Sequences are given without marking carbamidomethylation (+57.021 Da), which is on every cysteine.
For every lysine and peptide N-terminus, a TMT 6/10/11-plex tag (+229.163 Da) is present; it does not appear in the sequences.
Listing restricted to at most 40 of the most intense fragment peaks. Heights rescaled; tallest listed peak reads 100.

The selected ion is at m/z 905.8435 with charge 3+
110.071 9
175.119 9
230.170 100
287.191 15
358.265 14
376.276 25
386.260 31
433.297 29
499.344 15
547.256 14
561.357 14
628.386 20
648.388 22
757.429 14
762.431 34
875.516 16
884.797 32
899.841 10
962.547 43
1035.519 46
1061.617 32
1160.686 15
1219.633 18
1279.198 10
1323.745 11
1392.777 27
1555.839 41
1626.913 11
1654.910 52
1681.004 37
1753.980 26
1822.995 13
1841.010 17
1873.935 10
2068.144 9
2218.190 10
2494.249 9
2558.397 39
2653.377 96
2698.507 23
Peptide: GVIEEYDKYVVSINSQGK
Estimated probability: 50%
Also possible: GVIEEYDKYVVSLNSQGK [50%]
Assigned peaks, assuming the first: [(230.17, "cleaved tag"), (287.19, "b1"), (358.27, "a2"), (376.28, "y1"), (386.26, "b2"), (433.30, "y2"), (499.34, "b3"), (561.36, "y3"), (628.39, "b4"), (648.39, "y4"), (757.43, "b5"), (762.43, "y5"), (875.52, "y6"), (899.84, "prec-H2O^3+"), (962.55, "y7"), (1035.52, "b7"), (1061.62, "y8"), (1160.69, "y9"), (1323.75, "y10"), (1392.78, "b8"), (1555.84, "b9"), (1626.91, "a10"), (1654.91, "b10"), (1681.00, "y11"), (1753.98, "b11"), (1823.00, "b12-H2O"), (1841.01, "b12"), (2068.14, "b14")]

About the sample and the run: The material is from Staphylococcus aureus. The sample: tmt mix: ticagrelor doses and temperatures (2D thermal proteome profiling). The proteins underwent trypsin digestion. The mass spectrometer was Q Exactive.